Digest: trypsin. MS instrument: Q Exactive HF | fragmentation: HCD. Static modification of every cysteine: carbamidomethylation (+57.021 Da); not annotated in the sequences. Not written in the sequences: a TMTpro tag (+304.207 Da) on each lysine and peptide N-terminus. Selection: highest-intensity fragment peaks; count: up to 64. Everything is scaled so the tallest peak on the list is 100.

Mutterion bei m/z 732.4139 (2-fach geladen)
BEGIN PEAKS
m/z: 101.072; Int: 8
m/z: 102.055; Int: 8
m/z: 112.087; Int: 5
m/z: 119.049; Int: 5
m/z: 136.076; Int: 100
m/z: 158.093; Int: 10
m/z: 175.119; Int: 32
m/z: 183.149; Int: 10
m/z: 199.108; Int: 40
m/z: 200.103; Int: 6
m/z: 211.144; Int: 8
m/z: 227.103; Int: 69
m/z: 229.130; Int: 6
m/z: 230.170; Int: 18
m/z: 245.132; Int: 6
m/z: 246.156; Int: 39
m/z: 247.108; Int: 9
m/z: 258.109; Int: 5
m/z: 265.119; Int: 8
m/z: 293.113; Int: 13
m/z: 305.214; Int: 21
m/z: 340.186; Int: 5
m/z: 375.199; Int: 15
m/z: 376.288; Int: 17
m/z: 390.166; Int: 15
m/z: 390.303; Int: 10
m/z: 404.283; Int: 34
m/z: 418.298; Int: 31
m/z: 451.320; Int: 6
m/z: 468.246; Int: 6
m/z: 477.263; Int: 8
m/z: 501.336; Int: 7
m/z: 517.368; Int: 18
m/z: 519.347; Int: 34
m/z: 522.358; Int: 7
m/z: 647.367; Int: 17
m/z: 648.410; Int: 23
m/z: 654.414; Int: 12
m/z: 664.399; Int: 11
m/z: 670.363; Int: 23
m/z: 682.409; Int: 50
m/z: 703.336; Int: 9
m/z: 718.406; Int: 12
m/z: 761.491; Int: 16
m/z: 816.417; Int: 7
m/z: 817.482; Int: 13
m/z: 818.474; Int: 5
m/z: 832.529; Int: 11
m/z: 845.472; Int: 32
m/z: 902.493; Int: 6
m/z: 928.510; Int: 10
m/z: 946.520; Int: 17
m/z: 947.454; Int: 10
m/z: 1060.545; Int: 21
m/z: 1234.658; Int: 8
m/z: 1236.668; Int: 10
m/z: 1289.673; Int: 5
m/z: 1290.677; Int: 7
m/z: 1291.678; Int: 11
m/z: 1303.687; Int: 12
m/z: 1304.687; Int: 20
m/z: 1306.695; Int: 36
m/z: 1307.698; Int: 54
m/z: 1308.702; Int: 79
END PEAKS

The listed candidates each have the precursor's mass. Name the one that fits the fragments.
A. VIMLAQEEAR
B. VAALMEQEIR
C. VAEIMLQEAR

Option A.

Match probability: 0.99
Peak labels: 175.119: y1; 246.156: y2; 375.199: y3; 703.336: y6; 816.417: y7; 947.454: y8; 1060.545: y9; 404.283: b1; 517.368: b2; 648.410: b3; 761.491: b4; 832.529: b5; 158.093: y1-17; 229.130: y2-17; 376.288: a1; 101.072: immonium Q; 102.055: immonium E; 112.087: immonium R-17; 305.214: cleaved tag
Likely also present: GDLGAQIPLEQVPAAQQR [z=3] - 477.263: b2; 647.367: b4; 670.363: y6; 718.406: b5; 1236.668: y11